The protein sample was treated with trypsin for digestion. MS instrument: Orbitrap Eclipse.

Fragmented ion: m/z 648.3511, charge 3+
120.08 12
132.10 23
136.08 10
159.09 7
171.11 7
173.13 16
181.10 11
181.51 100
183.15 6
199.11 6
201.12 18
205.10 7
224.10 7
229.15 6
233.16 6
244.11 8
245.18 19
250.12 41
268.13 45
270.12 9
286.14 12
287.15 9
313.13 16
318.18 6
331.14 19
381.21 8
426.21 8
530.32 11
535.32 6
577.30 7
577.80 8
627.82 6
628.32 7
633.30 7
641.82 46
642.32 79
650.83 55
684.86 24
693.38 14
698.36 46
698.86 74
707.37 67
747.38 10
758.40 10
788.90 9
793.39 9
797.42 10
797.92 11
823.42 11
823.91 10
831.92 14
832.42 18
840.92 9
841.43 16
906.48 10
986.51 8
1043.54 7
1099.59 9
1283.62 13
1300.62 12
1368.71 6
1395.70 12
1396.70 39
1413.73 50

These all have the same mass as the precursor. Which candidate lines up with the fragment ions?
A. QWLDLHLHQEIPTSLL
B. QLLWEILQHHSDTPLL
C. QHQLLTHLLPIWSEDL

Candidate A: QWLDLHLHQEIPTSLL. b and y ions matched to peaks: 11 for A, 4 for B and 2 for C.

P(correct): 0.99
Explained peaks:
- 132.10: y1
- 159.09: W immonium
- 171.11: int(PT-CO)
- 173.13: int(SL-CO)
- 181.10: int(PT-H2O)
- 199.11: int(PT)
- 201.12: int(SL)
- 245.18: y2
- 268.13: int(PTS-H2O)
- 286.14: int(PTS)
- 287.15: a2
- 530.32: y5
- 577.30: b9-H2O^2+
- 577.80: b9-NH3^2+
- 641.82: b10-H2O^2+
- 642.32: b10-NH3^2+
- 650.83: b10^2+
- 698.36: b11-H2O^2+
- 698.86: b11-NH3^2+
- 707.37: b11^2+
- 747.38: b12-NH3^2+
- 758.40: y13^2+
- 793.39: b6
- 797.42: b13-H2O^2+
- 797.92: b13-NH3^2+
- 840.92: b14-H2O^2+
- 841.43: b14-NH3^2+
- 906.48: b7
- 1043.54: b8
- 1283.62: b10-NH3
- 1300.62: b10
- 1395.70: b11-H2O
- 1396.70: b11-NH3
- 1413.73: b11